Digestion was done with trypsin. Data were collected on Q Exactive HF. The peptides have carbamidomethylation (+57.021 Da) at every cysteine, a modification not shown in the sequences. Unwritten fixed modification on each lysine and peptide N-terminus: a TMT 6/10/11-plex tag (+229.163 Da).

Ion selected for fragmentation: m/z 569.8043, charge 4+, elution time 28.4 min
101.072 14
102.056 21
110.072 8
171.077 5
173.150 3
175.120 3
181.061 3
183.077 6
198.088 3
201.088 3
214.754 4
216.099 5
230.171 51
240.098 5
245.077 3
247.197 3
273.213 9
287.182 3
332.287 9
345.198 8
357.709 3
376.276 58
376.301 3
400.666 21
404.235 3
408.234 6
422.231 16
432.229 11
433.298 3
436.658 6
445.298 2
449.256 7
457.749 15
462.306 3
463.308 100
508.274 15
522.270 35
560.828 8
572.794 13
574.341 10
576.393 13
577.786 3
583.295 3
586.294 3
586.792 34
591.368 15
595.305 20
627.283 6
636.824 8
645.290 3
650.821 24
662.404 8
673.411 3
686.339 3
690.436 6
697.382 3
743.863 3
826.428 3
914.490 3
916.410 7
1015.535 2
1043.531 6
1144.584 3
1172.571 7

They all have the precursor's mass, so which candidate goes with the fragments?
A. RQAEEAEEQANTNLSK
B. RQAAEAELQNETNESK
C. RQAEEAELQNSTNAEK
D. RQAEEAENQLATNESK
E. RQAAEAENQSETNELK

A, sequence RQAEEAEEQANTNLSK. The b and y ion matches total 14 for A, 2 for B, 7 for C, 8 for D and 1 for E.

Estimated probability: 99%
Assignments: [(376.276, "y(1)"), (463.308, "y(2)"), (576.393, "y(3)"), (690.436, "y(4)"), (357.709, "b(4)^2"), (422.231, "b(5)^2"), (914.490, "b(6)"), (457.749, "b(6)^2"), (1043.531, "b(7)"), (522.270, "b(7)^2"), (1172.571, "b(8)"), (586.792, "b(8)^2"), (650.821, "b(9)^2"), (686.339, "b(10)^2"), (445.298, "y(2)-H2O"), (673.411, "y(4)-NH3"), (697.382, "b(4)-NH3"), (826.428, "b(5)-NH3"), (577.786, "b(8)-H2O^2"), (1015.535, "a(7)"), (1144.584, "a(8)"), (183.077, "internal-AE-H2O"), (198.088, "internal-NT-H2O"), (201.088, "internal-AE"), (216.099, "internal-NT"), (101.072, "Imm-Q"), (102.056, "Imm-E"), (230.171, "cleaved tag")]